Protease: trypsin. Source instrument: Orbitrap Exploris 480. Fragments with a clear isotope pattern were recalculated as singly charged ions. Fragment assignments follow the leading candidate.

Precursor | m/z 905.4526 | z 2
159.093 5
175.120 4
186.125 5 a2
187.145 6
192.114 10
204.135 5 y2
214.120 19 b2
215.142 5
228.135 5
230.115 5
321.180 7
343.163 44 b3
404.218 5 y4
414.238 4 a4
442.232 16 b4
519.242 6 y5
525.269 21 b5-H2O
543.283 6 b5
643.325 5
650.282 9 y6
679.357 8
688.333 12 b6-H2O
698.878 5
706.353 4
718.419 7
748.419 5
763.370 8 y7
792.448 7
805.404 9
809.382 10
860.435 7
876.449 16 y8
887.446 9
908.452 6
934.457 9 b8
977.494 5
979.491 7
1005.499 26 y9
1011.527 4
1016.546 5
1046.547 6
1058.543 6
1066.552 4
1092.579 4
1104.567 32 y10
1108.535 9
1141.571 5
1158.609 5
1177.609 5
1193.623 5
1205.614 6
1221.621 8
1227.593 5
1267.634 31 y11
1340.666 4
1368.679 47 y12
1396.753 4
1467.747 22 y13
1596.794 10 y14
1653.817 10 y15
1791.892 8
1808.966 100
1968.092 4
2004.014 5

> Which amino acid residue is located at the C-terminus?
Lysine, written K.

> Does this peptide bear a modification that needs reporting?
Yes, record carbamidomethylation on the N-terminus.

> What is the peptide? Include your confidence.
[+57.0215]-VGEVTYVELLMDAEGK, 0.85

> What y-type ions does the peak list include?
y2, y4, y5, y6, y7, y8, y9, y10, y11, y12, y13, y14 and y15.

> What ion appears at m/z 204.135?
m/z 204.135, ion y2, the last 2 residues (GK), charge 1+.